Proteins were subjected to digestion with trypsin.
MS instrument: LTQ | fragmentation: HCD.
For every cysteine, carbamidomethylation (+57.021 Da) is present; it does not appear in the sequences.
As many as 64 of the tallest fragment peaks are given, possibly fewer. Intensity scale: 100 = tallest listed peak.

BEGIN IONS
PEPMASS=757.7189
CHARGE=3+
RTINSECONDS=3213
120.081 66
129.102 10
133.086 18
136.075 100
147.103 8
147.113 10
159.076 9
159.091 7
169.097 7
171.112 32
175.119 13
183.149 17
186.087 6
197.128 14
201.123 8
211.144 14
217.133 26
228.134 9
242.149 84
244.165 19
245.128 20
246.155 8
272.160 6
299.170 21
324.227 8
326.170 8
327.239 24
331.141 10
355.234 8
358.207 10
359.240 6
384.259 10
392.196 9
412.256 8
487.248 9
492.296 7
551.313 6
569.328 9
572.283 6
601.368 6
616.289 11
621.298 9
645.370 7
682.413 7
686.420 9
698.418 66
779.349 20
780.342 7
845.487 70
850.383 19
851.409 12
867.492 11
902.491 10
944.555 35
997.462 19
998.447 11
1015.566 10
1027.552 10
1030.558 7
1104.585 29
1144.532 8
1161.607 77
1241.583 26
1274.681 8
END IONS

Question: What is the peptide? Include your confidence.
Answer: TGSPILINAYPFFAYEENPK [confident]

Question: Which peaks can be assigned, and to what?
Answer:
* 136.075 = immonium Y
* 120.081 = immonium F
* 1241.583 = y10
* 299.170 = INA internal
* 779.349 = y6
* 244.165 = y2
* 997.462 = y8
* 850.383 = y7
* 867.492 = b9
* 616.289 = y5
* 358.207 = y3
* 129.102 = y1-H2O
* 147.113 = y1
* 392.196 = PFF internal
* 159.076 = b2
* 621.298 = y10 2+
* 569.328 = b6
* 487.248 = y4
* 324.227 = PIL internal
* 1144.532 = y9
* 1274.681 = b12
* 412.256 = LINA internal
* 1030.558 = b10
* 682.413 = b7
* 551.313 = b6-H2O

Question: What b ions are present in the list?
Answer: b2, b6, b7, b9, b10 and b12.

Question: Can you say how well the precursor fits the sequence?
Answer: Computed m/z 757.7159, giving +3.9 ppm error.

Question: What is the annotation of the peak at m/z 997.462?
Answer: For m/z 997.462, the assignment is y8: the last 8 residues (FAYEENPK), charge 1+.

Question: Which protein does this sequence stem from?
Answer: Glucan endo-1,3-beta-glucosidase 10 (At5g42100, Q9FHX5), residues 192 to 211; number of other genes with the same peptide: 3.